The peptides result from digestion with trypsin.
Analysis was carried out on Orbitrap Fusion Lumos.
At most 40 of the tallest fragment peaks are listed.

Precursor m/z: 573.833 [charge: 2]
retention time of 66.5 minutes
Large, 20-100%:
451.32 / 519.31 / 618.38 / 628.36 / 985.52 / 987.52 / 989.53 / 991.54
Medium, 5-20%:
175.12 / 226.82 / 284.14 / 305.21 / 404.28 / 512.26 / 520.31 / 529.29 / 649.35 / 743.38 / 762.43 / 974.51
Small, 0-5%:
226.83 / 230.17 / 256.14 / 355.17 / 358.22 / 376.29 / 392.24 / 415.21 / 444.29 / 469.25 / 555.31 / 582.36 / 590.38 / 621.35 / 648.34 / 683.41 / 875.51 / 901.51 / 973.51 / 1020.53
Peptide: [TMTpro]-VDVPWAR
ID confidence: 0.99
PTMs: a TMTpro tag on the N-terminus
Intensity explained: 49%
Bonds covered: 5 of 6
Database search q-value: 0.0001
Peak identities:
y1+ 175.12
internal PW-CO 256.14
internal PW 284.14
intact tag 305.21
internal PWA 355.17
a1+ 376.29
b1+ 404.28
y3-NH3+ 415.21
y4-NH3+ 512.26
b2+ 519.31
y4+ 529.29
a3+ 590.38
b3+ 618.38
y5+ 628.36
y6+ 743.38
b5+ 901.51